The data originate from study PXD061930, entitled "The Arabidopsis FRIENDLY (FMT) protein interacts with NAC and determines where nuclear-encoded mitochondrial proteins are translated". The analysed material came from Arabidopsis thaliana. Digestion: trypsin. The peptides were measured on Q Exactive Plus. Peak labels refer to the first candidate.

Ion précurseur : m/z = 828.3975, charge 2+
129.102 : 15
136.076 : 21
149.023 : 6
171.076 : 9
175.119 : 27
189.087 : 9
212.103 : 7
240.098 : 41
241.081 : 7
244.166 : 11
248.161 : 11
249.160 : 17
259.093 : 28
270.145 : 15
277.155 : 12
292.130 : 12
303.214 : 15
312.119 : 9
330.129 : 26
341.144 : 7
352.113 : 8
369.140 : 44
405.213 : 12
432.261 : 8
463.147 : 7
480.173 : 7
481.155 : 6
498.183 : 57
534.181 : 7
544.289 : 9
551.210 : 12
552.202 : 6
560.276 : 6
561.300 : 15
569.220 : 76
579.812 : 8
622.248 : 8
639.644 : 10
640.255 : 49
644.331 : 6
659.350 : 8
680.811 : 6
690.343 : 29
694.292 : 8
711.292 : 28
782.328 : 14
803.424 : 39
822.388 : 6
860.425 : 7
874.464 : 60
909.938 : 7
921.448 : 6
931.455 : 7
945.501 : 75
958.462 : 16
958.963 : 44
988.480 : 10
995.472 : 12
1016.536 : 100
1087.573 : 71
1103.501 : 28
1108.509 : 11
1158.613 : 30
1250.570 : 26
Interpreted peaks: 175.119 -> y1, 303.214 -> y2, 432.261 -> y3, 561.300 -> y4, 690.343 -> y5, 803.424 -> y6, 874.464 -> y7, 945.501 -> y8, 1016.536 -> y9, 1087.573 -> y10, 544.289 -> y10++, 1158.613 -> y11, 579.812 -> y11++, 644.331 -> y12++, 240.098 -> b2, 369.140 -> b3, 498.183 -> b4, 569.220 -> b5, 640.255 -> b6, 711.292 -> b7, 782.328 -> b8, 352.113 -> b3-NH3, 480.173 -> b4-H2O, 481.155 -> b4-NH3, 551.210 -> b5-H2O, 622.248 -> b6-H2O, 212.103 -> a2, 341.144 -> a3, 241.081 -> int EE-H2O, 259.093 -> int EE, 312.119 -> int EEA-H2O, 330.129 -> int EEA
Best match: (pyro)-QQEEAAAAAIEEEKR
Probability: 99%
PTMs: cyclisation to pyroglutamate on the N-terminus
Monoisotopic mass: 1654.7798 Da
Matched intensity: 71%
Bond coverage: 13 of 14
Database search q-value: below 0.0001
Neutral mass: 1654.780 Da
Order not fixed by the main ion series: Q1-Q2